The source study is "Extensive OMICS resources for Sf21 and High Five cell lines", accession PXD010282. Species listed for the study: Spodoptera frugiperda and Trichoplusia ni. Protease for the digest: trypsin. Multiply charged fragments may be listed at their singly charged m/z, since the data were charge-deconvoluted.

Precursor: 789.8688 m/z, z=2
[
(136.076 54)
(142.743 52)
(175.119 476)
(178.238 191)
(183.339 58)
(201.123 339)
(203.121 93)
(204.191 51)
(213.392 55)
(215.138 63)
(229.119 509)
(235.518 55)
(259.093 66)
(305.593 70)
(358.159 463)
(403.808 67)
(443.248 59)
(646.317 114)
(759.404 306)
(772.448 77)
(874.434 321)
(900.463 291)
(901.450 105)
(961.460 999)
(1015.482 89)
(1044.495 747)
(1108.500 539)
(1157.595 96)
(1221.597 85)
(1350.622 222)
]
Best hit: VEEIM(+15.99)SDLNEIDR, probability 99%
Chemical formula: C64H107N17O27S | Calculated mass: 1577.7243 Da | Precursor error: -0.8 ppm | Explained intensity: 77% | Bonds covered: 8 of 12 | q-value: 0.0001 | Taxon: Trichoplusia ni | Neutral mass: 1577.723 Da | Residues the ladder does not order: V1-E2, N9-D12
Identified fragments: y1 = 175.12 | a2 = 201.12 | b2 = 229.12 | int EE = 259.09 | b3 = 358.16 | y5 = 646.32 | y6 = 759.40 | y7 = 874.43 | y8 = 961.46 | y9-64 = 1044.50 | y9 = 1108.50 | y10 = 1221.60 | y11 = 1350.62